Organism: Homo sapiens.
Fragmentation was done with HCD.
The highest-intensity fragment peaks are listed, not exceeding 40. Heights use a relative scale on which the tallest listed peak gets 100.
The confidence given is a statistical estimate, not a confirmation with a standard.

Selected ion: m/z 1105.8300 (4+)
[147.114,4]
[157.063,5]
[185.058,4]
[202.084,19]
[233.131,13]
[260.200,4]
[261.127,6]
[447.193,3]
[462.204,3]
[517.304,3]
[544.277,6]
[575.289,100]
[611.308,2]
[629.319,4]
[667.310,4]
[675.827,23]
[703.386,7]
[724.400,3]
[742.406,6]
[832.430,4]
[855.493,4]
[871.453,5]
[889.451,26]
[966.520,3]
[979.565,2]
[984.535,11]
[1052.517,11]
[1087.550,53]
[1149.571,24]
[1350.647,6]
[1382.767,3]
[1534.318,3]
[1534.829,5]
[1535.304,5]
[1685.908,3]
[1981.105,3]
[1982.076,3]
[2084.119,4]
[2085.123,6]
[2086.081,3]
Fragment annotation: y1 +K 147.11, y2 +I 260.20, y4 +QE 517.30, y5 +W 703.39, y6 +E 832.43, y7 +G 889.45, y8 +Y 1052.52, y9 +P 1149.57, y9²⁺ 575.29, y11 +SN 1350.65, y11²⁺ 675.83, y11-NH3²⁺ 667.31, y16-NH3²⁺ 966.52, int SN 202.08, int PY-CO 233.13, int PY 261.13, int PYGE 447.19, int SNPY 462.20
Suggested sequence: PETQKEKSIQKQN[Deamidated]SLGSNEEKSKTLKKSNPYGEWQEIK
ID confidence: outside chance, 10%
Other possibilities: PETQKEKSIQKQNSLGSN[Deamidated]EEKSKTLKKSNPYGEWQEIK (outside chance, 10%); PETQKEKSIQKQNSLGSNEEKSKTLKKSNPYGEWQEIK picked at isotope +1 (outside chance, 10%); PETQKEKSIQKQ[Deamidated]NSLGSNEEKSKTLKKSNPYGEWQEIK (outside chance, 5%)